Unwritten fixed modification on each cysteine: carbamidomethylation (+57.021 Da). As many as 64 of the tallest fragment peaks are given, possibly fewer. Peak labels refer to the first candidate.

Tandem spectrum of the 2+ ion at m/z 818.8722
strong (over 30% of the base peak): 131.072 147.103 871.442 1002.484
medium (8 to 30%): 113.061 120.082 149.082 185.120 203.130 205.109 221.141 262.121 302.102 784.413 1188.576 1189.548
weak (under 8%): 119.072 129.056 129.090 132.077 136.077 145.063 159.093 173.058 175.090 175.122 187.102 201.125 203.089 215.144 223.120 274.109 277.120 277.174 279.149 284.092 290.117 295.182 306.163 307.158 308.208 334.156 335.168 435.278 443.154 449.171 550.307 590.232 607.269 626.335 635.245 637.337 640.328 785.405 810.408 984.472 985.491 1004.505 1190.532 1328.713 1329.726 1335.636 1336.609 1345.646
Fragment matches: 120.082 immonium F, 145.063 a2, 159.093 immonium W, 173.058 b2, 175.122 y1, 274.109 a3, 284.092 b3-H2O, 302.102 b3, 435.278 y3, 449.171 b4, 550.307 y4, 637.337 y5, 784.413 y6, 871.442 y7, 984.472 y8-H2O, 1002.484 y8, 1188.576 y9, 1335.636 y10
Candidate: DGEFWMSFSDFLR 0.99
Modified residues: none; Theoretical neutral mass: 1635.7028 Da; Precursor neutral mass: 1635.730 Da; Cleavage: one end was not made by the enzyme; Order not fixed by the main ion series: D1-G2, F11-L12

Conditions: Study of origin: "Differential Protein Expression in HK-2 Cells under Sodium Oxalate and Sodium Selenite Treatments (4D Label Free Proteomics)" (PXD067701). Sample organism: Homo sapiens. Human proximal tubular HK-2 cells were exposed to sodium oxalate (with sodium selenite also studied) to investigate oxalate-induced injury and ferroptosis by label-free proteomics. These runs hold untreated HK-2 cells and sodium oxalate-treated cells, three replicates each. The sample: strain: HK-2; material: cells. Cleaved with trypsin. Setup: Q Exactive, HCD.